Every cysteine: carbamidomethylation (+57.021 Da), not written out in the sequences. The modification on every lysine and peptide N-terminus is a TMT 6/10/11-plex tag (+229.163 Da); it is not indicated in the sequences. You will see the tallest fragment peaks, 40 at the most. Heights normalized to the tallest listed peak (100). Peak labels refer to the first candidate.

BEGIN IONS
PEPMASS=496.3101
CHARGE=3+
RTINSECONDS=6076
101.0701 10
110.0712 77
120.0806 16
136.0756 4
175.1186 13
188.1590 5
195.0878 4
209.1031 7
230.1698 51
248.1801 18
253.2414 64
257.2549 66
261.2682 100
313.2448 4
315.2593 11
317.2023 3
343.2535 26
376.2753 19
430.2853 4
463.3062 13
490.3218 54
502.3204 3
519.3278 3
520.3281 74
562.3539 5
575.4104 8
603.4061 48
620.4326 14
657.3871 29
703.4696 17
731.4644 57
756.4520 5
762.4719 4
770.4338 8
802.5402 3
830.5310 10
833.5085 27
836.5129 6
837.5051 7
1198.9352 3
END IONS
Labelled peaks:
376.2753  y1
463.3062  y2
520.3281  y3
657.3871  y4
756.4520  y5
343.2535  b1
490.3218  b2
603.4061  b3
731.4644  b4
830.5310  b5
502.3204  y3-18
315.2593  a1
575.4104  a3
703.4696  a4
802.5402  a5
195.0878  HG internal
101.0701  imm. Q
110.0712  imm. H
120.0806  imm. F
230.1698  whole tag
Peptide call: IFLQVHGSK [0.99]
Mods: only the fixed ones
Formula: C64[13C]8H117N15[15N]2O16
Calculated mass: 1485.9073 Da
Precursor mass error: +0.8 ppm
Share of listed intensity explained: 59%
Bonds covered: 8 of 8
Stretches of unproven order: none

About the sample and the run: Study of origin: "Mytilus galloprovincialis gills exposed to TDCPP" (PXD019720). Sampled organism(s): Mytilus galloprovincialis. Sample details: run type: fraction series; material: gills; mixed conditions: control, solvent control (acetone) and TDCPP 10 µg/L at 7 and 28 days; extract: high pH reversed-phase peptide fraction; fraction: fraction 8. Enzymatic digestion was performed using trypsin. Acquired on LTQ Orbitrap Elite.